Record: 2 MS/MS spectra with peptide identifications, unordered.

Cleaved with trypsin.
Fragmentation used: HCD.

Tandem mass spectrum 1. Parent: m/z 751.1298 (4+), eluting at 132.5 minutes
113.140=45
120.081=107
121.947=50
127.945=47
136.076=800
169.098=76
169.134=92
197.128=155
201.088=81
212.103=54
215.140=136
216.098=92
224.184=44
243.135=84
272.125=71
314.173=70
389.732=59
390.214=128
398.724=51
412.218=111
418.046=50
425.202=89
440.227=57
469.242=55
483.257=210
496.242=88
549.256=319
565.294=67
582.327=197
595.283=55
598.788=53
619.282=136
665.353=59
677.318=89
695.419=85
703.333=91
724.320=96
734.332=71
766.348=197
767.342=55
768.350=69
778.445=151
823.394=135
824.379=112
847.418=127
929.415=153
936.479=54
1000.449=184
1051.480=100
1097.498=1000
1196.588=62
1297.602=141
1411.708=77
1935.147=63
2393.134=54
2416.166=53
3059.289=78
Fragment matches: y9 (1097.498); imm(Y) (136.076); y9^2 (549.256); internal PVTNA (483.257); internal PVTNAV (582.327); y6 (766.348); y8 (1000.449); internal PV (197.128); y7 (929.415); y11 (1297.602); a2 (215.140); y5 (619.282); y3 (390.214); b8 (847.418); internal PVTN (412.218); imm(F) (120.081); internal PV-CO (169.134); internal TN (216.098); b6 (677.318); b4-H2O (425.202); b5-H2O (496.242); b2 (243.135); internal AE (201.088); internal PA (169.098); internal AEA (272.125); b3 (314.173); y10 (1196.588); y10^2 (598.788)
Best hit: EIAEAYLGYPVTNAVITVPAYFNDSQR, 0.90

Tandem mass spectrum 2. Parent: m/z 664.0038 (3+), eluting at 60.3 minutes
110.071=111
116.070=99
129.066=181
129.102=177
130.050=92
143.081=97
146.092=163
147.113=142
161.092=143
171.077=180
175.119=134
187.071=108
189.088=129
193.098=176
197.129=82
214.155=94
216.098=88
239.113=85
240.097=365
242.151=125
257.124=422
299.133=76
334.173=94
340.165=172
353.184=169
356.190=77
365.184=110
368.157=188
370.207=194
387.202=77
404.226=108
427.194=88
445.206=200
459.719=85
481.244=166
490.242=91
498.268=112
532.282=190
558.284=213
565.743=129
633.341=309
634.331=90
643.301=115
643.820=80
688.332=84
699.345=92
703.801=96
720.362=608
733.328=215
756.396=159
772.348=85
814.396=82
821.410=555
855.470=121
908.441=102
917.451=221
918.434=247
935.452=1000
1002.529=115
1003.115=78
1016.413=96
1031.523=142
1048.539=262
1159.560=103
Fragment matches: y8 (935.452); y6 (720.362); y7 (821.410); internal QQ (257.124); y5 (633.341); y9 (1048.539); y8-NH3 (918.434); y8-H2O (917.451); b5 (558.284); b4 (445.206); internal QQL (370.207); y4 (532.282); b2-H2O (171.077); a2 (161.092); y9-NH3 (1031.523); y1 (175.119); b2 (189.088); internal QL (242.151); internal QQLQ (498.268); y3 (404.226); y10-NH3 (1159.560); internal QL-CO (214.155); internal NT (216.098); b4-H2O (427.194); y8-NH3^2 (459.719); b7 (814.396); y11-H2O^2 (643.820); y3-NH3 (387.202); internal QLN (356.190); b3-H2O (299.133)
Best hit: STQQLQQQLNTSTQQTR, 0.99